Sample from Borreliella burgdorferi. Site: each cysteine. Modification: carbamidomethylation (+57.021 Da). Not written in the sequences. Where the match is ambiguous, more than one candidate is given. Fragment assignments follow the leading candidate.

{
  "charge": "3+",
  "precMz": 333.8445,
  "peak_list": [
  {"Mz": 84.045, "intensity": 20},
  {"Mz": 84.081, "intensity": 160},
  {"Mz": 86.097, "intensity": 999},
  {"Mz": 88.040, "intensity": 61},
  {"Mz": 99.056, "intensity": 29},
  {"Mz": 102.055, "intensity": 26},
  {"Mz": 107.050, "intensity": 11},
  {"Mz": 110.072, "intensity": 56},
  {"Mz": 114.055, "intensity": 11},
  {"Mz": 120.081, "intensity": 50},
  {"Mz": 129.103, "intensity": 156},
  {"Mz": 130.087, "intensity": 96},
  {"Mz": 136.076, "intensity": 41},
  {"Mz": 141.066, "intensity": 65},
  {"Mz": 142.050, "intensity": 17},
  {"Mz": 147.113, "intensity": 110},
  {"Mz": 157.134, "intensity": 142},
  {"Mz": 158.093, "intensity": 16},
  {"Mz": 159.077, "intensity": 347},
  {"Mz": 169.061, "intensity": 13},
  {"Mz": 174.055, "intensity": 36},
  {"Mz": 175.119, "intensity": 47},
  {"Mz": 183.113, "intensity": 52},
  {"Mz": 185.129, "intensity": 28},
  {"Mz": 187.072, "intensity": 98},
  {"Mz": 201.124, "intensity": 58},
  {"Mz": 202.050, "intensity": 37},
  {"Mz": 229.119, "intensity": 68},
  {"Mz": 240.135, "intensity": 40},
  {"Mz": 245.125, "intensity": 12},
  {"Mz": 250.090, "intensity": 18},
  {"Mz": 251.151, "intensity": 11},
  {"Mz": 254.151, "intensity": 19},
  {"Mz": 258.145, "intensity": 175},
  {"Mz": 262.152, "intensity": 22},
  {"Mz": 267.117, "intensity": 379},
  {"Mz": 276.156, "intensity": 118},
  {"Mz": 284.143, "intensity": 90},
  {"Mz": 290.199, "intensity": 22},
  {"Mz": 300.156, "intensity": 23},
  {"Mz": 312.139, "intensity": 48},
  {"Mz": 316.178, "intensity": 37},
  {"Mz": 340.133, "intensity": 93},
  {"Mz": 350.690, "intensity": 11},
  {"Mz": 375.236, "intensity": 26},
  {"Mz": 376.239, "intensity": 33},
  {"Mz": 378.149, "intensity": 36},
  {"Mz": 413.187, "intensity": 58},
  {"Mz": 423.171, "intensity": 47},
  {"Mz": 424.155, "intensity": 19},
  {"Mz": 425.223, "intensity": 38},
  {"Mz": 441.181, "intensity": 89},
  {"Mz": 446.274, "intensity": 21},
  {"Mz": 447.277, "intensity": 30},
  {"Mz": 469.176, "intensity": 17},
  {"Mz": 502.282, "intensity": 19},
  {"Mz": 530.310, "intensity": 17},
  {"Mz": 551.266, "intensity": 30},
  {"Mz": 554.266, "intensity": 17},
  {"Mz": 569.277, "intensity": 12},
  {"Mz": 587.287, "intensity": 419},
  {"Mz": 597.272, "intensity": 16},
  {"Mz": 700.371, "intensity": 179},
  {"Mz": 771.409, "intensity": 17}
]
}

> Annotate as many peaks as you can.
86.097 (imm(L/I)), 102.055 (a(1)), 158.093 (y(1)-NH3), 159.077 (a(2)), 169.061 (b(2)-H2O), 175.119 (y(1)), 187.072 (b(2)), 240.135 (int GIS-H2O), 245.125 (y(2)-NH3), 258.145 (int GIS), 262.152 (y(2)), 300.156 (b(3)), 350.690 (y(7) 2+), 375.236 (y(3)), 700.371 (y(7))

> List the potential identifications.
[Acetyl]-SGIPNGGISR (firm, 99%)